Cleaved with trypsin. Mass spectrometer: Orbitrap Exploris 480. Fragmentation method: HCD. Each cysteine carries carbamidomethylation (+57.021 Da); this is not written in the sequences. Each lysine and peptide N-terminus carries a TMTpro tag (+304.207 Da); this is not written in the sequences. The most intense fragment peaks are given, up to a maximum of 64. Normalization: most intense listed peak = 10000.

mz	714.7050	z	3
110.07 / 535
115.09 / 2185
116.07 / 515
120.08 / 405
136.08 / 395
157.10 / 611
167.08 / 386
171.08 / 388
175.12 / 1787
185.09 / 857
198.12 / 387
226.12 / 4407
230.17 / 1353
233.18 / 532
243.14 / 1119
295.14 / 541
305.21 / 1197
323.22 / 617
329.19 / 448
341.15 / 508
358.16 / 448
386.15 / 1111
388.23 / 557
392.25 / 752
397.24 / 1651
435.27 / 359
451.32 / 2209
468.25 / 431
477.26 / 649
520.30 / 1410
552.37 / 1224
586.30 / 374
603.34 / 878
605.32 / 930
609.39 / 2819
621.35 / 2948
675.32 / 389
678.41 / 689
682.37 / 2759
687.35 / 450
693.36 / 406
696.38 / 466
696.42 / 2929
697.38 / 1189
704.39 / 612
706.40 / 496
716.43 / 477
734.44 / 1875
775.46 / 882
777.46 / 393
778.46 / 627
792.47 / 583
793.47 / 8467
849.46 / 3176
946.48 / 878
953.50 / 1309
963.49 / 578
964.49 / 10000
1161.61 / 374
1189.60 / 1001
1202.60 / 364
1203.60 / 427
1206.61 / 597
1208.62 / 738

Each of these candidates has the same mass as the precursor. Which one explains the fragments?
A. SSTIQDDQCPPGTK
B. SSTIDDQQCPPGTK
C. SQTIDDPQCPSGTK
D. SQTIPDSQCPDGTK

C
Matches (b and y ions) = 5 for A, 4 for B, 15 for C and 8 for D.

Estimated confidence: 99%
Labelled peaks: {"b6": 964.49, "y5": 793.47, "PQ internal": 226.12, "b5": 849.46, "b3": 621.35, "y4": 696.42, "y3": 609.39, "y1": 451.32, "b4": 734.44, "y5²⁺": 397.24, "b2": 520.30, "y6": 953.50, "y2": 552.37, "intact tag": 305.21, "PQC internal": 386.15, "b8": 1189.60, "y5-H2O": 775.46, "b3-H2O": 603.34, "b6-H2O": 946.48, "PS internal": 185.09, "b1": 392.25, "y4-H2O": 678.41, "y6²⁺": 477.26, "PS-CO internal": 157.10, "y5-H2O²⁺": 388.23, "DPQ internal": 341.15, "b4-H2O": 716.43, "y6-H2O²⁺": 468.25, "PQ-CO internal": 198.12, "PS-H2O internal": 167.08, "a8": 1161.61}